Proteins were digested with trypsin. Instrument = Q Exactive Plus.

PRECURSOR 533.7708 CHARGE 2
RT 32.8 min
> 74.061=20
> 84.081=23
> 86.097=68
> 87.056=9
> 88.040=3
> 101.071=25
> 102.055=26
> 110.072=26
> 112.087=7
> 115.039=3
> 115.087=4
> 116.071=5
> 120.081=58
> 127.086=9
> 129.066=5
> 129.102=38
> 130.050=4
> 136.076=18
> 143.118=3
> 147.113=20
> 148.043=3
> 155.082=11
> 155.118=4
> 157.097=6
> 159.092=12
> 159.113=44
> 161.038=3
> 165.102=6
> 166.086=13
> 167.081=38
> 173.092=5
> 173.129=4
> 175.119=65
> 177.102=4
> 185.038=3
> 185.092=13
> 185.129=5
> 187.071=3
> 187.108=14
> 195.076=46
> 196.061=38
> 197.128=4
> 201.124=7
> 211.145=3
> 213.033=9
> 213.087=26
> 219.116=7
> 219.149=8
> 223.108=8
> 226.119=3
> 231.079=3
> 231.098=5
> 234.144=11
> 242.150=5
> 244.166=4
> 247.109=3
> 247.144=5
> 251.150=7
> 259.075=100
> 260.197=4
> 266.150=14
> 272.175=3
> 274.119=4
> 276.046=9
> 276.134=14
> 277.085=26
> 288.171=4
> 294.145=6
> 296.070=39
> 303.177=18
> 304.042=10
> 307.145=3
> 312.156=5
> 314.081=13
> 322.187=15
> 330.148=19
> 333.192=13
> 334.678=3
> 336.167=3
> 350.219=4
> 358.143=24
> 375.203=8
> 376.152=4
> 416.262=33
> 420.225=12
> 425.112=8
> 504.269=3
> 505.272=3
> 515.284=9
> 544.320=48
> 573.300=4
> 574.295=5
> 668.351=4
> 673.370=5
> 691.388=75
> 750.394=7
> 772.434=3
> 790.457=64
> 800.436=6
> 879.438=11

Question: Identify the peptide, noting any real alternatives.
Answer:
1. EM(ox)VFQLQR, 0.99

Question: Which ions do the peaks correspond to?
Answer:
* 86.097 = imm L/I
* 101.071 = imm Q
* 102.055 = a1
* 112.087 = imm R-17
* 120.081 = imm F
* 175.119 = y1
* 213.087 = b2-64
* 219.116 = internal-M(ox)V-28
* 219.149 = internal-VF-28
* 242.150 = internal-QL
* 247.109 = internal-M(ox)V
* 247.144 = internal-VF
* 259.075 = b2-18
* 276.134 = internal-FQ
* 277.085 = b2
* 303.177 = y2
* 312.156 = b3-64
* 358.143 = b3-18
* 375.203 = internal-VFQ
* 376.152 = b3
* 416.262 = y3
* 544.320 = y4
* 691.388 = y5
* 790.457 = y6

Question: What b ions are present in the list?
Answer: b2 and b3.

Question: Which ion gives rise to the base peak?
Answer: The annotation at m/z 259.075 is b2-18, which stands for the first 2 residues (EM), charge 1+ after loss of water.

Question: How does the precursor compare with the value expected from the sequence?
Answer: m/z calculated: 533.7711. Resulting error: -0.6 ppm.

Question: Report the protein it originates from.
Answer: Stanniocalcin-2 (STC2, A0A8C0RUF6), residues 130 to 137.